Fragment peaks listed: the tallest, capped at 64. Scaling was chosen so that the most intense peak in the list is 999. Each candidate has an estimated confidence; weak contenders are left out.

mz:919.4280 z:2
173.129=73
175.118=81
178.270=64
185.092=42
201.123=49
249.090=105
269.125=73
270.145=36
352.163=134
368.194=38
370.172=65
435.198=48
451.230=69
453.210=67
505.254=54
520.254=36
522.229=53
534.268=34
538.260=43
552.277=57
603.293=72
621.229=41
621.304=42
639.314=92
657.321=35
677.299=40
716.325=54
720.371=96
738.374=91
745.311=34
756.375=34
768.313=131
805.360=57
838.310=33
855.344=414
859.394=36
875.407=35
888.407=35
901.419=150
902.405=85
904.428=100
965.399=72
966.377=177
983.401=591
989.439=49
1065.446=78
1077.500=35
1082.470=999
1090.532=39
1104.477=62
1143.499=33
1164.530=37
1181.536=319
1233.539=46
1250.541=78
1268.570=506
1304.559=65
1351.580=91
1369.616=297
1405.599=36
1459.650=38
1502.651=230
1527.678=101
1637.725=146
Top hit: VTQGT(-h2o)TSVVQSFNRGDC(cam)
Confidence in the match: 30%
Next best: VT(-h2o)QGTTSVVQSFNRGDC(cam), 20%; another sequence or form, 50%
Annotation (first sequence):
1082.470 → y9
983.401 → y8
1268.570 → y11
855.344 → y7
1181.536 → y10
1369.616 → y12
966.377 → y8-NH3
1637.725 → y15
768.313 → y6
639.314 → b7-H2O
738.374 → b8-H2O
1065.446 → y9-NH3
173.129 → a2
269.125 → int. QGT(-h2o)
965.399 → y8-H2O
451.230 → b5-H2O
370.172 → int. TQGT(-h2o)
552.277 → b6-H2O
505.254 → int. SFNR
201.123 → b2
185.092 → int. T(-h2o)T
368.194 → b4-H2O
657.321 → b7
838.310 → y7-NH3

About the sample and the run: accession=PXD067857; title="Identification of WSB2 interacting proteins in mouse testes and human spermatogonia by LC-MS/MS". Species listed for the study: Homo sapiens and Mus musculus. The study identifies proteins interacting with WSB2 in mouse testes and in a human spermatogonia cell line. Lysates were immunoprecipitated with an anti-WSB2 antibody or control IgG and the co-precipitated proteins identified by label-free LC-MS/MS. Sample conditions: material: spermatogonia cell line lysate; treatment: anti-WSB2 pull-down. The sample was digested using trypsin. The mass spectrometer used for acquisition was Orbitrap Fusion Lumos. Multiply charged fragments may be listed at their singly charged m/z, since the data were charge-deconvoluted.